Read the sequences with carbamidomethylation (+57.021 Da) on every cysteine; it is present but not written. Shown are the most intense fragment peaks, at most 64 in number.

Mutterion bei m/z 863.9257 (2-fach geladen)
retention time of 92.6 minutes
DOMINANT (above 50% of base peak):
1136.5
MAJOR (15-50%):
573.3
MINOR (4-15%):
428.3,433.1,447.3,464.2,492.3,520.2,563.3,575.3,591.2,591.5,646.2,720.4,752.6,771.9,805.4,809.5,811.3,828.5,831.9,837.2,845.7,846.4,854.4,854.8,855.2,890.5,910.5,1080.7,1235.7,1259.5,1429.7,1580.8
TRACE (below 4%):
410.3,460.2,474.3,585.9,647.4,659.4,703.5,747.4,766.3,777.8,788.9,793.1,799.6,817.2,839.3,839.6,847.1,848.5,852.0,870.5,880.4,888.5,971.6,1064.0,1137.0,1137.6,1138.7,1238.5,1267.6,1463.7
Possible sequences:
- AILDSM[Oxidation]GLTYADALEK (99%)
Modified residues: oxidation on M6
Theoretical neutral mass: 1725.8495 Da
Precursor mass error: -7.3 ppm
Share of listed intensity explained: 16%
Bonds covered: 9 of 15
Source protein: Uncharacterized protein (AB1Y20_023197, A0AB34JER7)
Position in protein: 1390-1405
Organism: Prymnesium parvum
Order not shown by the fragments: D4-M6, G7-L8, A13-E15
Annotation:
460.2  y4+
575.3  y5+
646.2  y6+
809.5  y7+
910.5  y8+
1080.7  y10+
1429.7  y13+
828.5  y15++
1267.6  b12+
1580.8  b15+
799.6  b8-H2O+
890.5  a9+
854.8  prec-H2O++

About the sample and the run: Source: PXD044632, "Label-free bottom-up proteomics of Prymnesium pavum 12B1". The biological material was derived from Prymnesium parvum. Experimental condition: strain: 12B1; material: lyophilized cell pellet; extract: tryptic peptides (urea/SDS lysate). The protease used was trypsin. The spectra come from Orbitrap Fusion, and fragmentation was by CID. Low-resolution MS/MS; allow 0.5 m/z on fragment masses.